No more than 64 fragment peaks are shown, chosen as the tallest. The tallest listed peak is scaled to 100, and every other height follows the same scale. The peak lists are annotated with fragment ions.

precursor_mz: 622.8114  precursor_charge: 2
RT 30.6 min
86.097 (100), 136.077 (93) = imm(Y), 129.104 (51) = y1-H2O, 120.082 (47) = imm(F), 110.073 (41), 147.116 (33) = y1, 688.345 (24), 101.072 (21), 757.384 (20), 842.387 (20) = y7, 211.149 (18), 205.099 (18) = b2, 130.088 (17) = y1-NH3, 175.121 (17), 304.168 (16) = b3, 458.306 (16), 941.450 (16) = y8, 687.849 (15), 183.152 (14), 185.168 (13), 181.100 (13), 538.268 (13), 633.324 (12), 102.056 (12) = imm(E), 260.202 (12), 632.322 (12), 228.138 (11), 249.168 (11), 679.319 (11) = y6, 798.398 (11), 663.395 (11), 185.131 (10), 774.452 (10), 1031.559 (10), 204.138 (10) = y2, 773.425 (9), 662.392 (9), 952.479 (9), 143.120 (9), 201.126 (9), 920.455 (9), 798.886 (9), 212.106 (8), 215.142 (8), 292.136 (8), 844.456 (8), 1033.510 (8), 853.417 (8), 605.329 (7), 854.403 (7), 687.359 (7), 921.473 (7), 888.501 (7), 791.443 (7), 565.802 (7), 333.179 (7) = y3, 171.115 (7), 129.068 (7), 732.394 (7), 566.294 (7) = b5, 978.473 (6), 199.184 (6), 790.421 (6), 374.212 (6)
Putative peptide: FGVVYSC(cam)VEGK - 0.99
Molecular formula: C56H85N13O17S
Precursor error: +14.1 ppm
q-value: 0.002
Protein's organism: Homo sapiens

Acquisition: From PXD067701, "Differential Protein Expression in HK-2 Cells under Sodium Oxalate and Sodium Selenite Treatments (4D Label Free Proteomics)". Biological source: Homo sapiens. The sample: strain: HK-2; material: cells. Digestion enzyme: trypsin. The mass spectrometer used was Q Exactive, with HCD as the fragmentation method.